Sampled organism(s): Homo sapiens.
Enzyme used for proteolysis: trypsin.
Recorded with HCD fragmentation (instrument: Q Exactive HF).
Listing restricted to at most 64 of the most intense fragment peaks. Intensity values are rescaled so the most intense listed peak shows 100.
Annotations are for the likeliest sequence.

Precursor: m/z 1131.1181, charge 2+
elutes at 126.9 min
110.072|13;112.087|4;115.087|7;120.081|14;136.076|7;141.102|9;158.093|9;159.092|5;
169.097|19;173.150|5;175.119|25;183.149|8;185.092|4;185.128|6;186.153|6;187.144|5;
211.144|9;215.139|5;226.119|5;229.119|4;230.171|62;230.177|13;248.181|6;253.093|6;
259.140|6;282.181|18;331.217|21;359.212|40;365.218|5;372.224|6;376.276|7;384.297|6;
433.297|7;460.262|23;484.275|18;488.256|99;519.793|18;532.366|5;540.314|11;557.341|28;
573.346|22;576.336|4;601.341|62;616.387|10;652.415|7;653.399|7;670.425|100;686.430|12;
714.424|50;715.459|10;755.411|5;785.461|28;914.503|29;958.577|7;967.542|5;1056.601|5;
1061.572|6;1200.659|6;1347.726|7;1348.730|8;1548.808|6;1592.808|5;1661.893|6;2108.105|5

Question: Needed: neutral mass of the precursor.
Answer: (m/z − 1.00728) × 2 = 2260.222 Da.

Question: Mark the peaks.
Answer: {"y6": 670.425, "b2": 488.256, "cleaved tag": 230.171, "b3": 601.341, "b4": 714.424, "b1": 359.212, "b6": 914.503, "y5": 557.341, "b5": 785.461, "y1": 175.119, "a2": 460.262, "a3": 573.346, "a1": 331.217, "internal-PA": 169.097, "internal-LPA": 282.181, "imm. F": 120.081, "a4": 686.430, "y5-NH3": 540.314, "internal-PA-CO": 141.102, "internal-LP": 211.144, "y1-NH3": 158.093, "y13 iso1": 1348.730, "internal-LP-CO": 183.149, "y13": 1347.726, "y6-H2O": 652.415, "y6-NH3": 653.399, "y3-NH3": 372.224, "b7": 1061.572, "y12": 1200.659, "y2-NH3": 259.140, "internal-LA": 185.128, "internal-TL-CO": 187.144, "y10": 1056.601, "internal-TL": 215.139, "internal-LD": 229.119, "imm. R-NH3": 112.087}

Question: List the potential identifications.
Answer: (+229.16)-EELLAEFGSGTLDLPALTR
Conf.: very high

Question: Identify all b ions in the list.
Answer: b1, b2, b3, b4, b5, b6 and b7.

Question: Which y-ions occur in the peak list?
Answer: y1, y5, y6, y10, y12 and y13.

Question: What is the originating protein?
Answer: Epiplakin (EPPK1, P58107), residues 2551 to 2569.

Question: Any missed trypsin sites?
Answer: The peptide contains none.